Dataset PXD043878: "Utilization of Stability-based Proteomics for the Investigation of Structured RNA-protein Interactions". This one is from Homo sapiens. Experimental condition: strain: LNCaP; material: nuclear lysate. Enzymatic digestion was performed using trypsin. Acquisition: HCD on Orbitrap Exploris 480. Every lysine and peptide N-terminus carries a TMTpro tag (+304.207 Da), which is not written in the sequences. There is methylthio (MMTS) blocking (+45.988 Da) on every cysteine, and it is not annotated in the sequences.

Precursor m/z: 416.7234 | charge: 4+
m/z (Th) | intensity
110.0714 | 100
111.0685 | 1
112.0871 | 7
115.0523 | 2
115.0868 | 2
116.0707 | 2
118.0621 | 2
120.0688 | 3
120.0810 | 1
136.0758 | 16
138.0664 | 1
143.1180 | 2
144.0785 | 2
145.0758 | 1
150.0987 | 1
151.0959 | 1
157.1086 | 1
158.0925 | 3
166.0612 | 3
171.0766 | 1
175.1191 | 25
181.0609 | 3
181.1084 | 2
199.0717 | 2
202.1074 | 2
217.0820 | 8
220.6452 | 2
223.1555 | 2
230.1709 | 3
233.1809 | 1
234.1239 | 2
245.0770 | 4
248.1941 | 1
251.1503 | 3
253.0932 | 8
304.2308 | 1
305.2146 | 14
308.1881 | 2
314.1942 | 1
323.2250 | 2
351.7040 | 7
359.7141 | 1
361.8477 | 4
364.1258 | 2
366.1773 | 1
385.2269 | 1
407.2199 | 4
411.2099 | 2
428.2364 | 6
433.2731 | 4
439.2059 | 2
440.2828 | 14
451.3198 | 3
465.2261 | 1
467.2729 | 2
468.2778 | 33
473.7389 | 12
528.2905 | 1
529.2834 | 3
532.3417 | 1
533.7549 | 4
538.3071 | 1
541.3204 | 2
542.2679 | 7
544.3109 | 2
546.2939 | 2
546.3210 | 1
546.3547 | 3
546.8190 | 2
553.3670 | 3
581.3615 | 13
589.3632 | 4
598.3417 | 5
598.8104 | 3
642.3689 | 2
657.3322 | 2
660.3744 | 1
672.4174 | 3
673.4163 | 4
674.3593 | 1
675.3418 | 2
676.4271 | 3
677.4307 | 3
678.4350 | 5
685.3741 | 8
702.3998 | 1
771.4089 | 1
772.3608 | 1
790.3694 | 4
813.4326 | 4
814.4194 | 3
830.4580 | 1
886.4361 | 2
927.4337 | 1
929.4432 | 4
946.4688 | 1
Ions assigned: 175.1191 = y1 +R | 308.1881 = y5^2+ | 702.3998 = y6 +S | 351.7040 = y6^2+ | 946.4688 = y8 +DE | 473.7389 = y8^2+ | 542.2679 = y9^2+ +H | 361.8477 = y9^3+ | 598.8104 = y10^2+ +L | 468.2778 = b1 +Y | 581.3615 = b2 +L | 359.7141 = b3^2+ +H | 157.1086 = y1-18 | 158.0925 = y1-17 | 314.1942 = y2-17 | 428.2364 = y3-17 | 541.3204 = y4-17 | 598.3417 = y5-17 | 685.3741 = y6-17 | 813.4326 = y7-18 | 814.4194 = y7-17 | 407.2199 = y7-18^2+ | 929.4432 = y8-17 | 465.2261 = y8-17^2+ | 533.7549 = y9-17^2+ | 440.2828 = a1 | 553.3670 = a2 | 199.0717 = ES-18 internal | 217.0820 = ES internal | 223.1555 = LH-28 internal | 245.0770 = DE internal | 251.1503 = LH internal | 253.0932 = HD internal | 366.1773 = LHD internal | 110.0714 = imm(H) | 112.0871 = imm(R-17) | 136.0758 = imm(Y) | 305.2146 = tag ion
Match: YLHDESGLNRR [high, 99%]
Error: -7.1 ppm; Protein match: Septin-2 (SEPTIN2, Q15019); Location: 129-139; Observed mass: 1662.864 Da; Order not fixed by the main ion series: D4-E5, G7-R10